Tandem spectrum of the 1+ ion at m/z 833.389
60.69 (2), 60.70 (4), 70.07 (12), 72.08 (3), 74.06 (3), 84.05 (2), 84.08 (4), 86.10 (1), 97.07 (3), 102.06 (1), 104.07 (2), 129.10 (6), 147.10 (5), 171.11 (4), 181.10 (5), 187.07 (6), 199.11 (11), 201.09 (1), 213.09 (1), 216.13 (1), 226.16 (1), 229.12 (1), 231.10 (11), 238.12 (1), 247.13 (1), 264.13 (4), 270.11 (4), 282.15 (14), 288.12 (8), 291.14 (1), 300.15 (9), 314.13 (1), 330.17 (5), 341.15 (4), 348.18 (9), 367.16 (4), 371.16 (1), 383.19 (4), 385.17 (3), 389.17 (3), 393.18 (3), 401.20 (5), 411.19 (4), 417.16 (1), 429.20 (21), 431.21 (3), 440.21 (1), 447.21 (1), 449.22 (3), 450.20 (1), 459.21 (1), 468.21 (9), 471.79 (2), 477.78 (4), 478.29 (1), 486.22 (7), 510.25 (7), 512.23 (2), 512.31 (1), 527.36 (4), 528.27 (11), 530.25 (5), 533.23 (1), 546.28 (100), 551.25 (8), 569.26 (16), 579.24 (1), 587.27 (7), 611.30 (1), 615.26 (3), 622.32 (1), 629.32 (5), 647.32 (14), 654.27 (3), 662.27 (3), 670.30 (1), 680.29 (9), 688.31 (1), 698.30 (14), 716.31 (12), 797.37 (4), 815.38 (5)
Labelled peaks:
247.13  y2 +EV
348.18  y3 +T
449.22  y4 +T
546.28  y5 +P
647.32  y6 +T
187.07  b2 +GE
288.12  b3 +T
385.17  b4 +P
486.22  b5 +T
587.27  b6 +T
716.31  b7 +E
229.12  y2-H2O
330.17  y3-H2O
431.21  y4-H2O
528.27  y5-H2O
629.32  y6-H2O
367.16  b4-H2O
468.21  b5-H2O
569.26  b6-H2O
698.30  b7-H2O
688.31  a7
815.38  precursor-H2O
171.11  int. TP-CO
181.10  int. TP-H2O
199.11  int. TP
213.09  int. ET-H2O
231.10  int. ET
282.15  int. TPT-H2O
300.15  int. TPT
401.20  int. TPTT
429.20  int. ETPT
70.07  imm. P
72.08  imm. V
74.06  imm. T
84.05  imm. E-H2O
102.06  imm. E
Plausible peptides: {"GETPTTEV": "99%"}
Modified residues: none | Molecular formula: C34H56N8O16 | Calculated monoisotopic mass: 832.3814 Da | Bond coverage: 6 of 7 | Species: Homo sapiens | Measured neutral mass: 832.382 Da

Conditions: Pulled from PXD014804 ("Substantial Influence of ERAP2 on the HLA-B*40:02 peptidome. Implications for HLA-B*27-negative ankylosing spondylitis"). The sample was taken from Homo sapiens. Was there a digestion step? No, the peptides were measured without protease treatment. Recorded with HCD fragmentation (instrument: Q Exactive).